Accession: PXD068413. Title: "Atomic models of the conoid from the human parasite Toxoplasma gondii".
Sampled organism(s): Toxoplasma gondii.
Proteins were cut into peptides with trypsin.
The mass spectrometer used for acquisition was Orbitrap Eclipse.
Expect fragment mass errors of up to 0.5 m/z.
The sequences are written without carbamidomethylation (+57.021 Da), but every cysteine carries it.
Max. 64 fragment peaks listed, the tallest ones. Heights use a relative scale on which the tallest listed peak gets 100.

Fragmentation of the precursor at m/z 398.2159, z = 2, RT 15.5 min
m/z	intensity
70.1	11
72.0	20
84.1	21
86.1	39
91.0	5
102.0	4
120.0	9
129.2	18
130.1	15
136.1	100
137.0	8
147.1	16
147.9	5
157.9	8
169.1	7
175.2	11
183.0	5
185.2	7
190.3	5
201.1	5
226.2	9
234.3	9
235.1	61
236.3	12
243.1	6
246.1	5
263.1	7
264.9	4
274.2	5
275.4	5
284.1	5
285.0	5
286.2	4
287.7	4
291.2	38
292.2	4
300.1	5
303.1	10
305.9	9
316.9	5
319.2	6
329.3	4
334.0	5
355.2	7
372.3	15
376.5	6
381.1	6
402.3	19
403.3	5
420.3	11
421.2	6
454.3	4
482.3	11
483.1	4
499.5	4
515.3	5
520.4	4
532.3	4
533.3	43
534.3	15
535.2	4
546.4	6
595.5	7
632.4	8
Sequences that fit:
  YVIEGSK, probability 0.99
Chemical formula: C36H58N8O12; Error: -0.2 ppm; Cleavages seen: 6 of 6; Source protein: Proliferation-associated protein 2G4, putative (TGME49_279390, S8GGC0); Location: 272-278; Observed mass: 794.417 Da; Order taken from the database: none
Explained peaks:
70.1	11	unknown
72.0	20	unknown
84.1	21	unknown
86.1	39	immonium L/I
91.0	5	unknown
102.0	4	unknown
120.0	9	unknown
129.2	18	y1-18
130.1	15	unknown
136.1	100	unknown
137.0	8	unknown
147.1	16	y1
147.9	5	unknown
157.9	8	unknown
169.1	7	unknown
175.2	11	unknown
183.0	5	unknown
185.2	7	unknown
190.3	5	unknown
201.1	5	unknown
226.2	9	unknown
234.3	9	y2
235.1	61	a2
236.3	12	unknown
243.1	6	unknown
246.1	5	unknown
263.1	7	b2
264.9	4	unknown
274.2	5	y3-17
275.4	5	unknown
284.1	5	unknown
285.0	5	unknown
286.2	4	unknown
287.7	4	unknown
291.2	38	y3
292.2	4	unknown
300.1	5	unknown
303.1	10	unknown
305.9	9	unknown
316.9	5	unknown
319.2	6	unknown
329.3	4	unknown
334.0	5	unknown
355.2	7	unknown
372.3	15	unknown
376.5	6	unknown
381.1	6	unknown
402.3	19	y4-18
403.3	5	unknown
420.3	11	y4
421.2	6	unknown
454.3	4	unknown
482.3	11	unknown
483.1	4	unknown
499.5	4	unknown
515.3	5	y5-18
520.4	4	unknown
532.3	4	unknown
533.3	43	y5
534.3	15	y5 13C
535.2	4	unknown
546.4	6	unknown
595.5	7	unknown
632.4	8	y6